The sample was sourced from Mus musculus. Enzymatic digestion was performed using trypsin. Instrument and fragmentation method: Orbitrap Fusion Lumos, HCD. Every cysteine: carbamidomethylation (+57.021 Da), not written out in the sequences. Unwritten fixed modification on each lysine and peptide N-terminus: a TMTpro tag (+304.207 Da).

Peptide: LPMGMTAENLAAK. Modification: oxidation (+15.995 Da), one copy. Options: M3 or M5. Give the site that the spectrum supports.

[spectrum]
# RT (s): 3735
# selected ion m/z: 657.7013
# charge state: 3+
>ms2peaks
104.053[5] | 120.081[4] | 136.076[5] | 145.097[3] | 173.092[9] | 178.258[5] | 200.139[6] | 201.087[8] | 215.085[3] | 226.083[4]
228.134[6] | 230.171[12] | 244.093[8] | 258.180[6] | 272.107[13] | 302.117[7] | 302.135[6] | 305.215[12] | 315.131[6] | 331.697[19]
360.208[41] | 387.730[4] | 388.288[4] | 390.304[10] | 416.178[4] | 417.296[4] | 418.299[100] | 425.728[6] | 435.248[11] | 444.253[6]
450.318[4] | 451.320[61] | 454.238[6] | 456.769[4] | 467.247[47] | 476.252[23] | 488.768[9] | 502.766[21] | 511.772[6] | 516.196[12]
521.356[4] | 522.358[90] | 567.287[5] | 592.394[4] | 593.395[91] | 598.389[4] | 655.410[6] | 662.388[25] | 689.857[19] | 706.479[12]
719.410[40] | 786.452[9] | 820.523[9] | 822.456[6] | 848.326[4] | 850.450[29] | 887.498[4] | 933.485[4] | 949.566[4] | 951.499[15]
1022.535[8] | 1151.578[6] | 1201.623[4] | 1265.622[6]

Answer: M3 (LPM(ox)GMTAENLAAK). Ion evidence (b3 at 662.388 and b4 at 719.410) fits M3, not M5.

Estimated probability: 99%
Annotated peaks: b1 = 418.30; y3 = 593.40; y2 = 522.36; y1 = 451.32; b4 = 719.41; b5 = 850.45; b3 = 662.39; b6 = 951.50; y4 = 706.48; intact tag = 305.22; a1 = 390.30; y5 = 820.52; b5-CH4SO = 786.45; int. TA = 173.09; b7 = 1022.54; int. EN = 244.09; int. AE = 201.09; int. PM(ox)G = 302.12; int. NL-CO = 200.14; int. NL = 228.13; b8 = 1151.58; b4-CH4SO = 655.41; int. AEN = 315.13; a5 = 822.46; int. TAE = 302.14; b9 = 1265.62; imm. M = 104.05; b6-H2O = 933.49; int. EN-H2O = 226.08; b3-CH4SO = 598.39; int. TAEN = 416.18; b6-CH4SO = 887.50; y6 = 949.57; b9-CH4SO = 1201.62; int. TA-CO = 145.10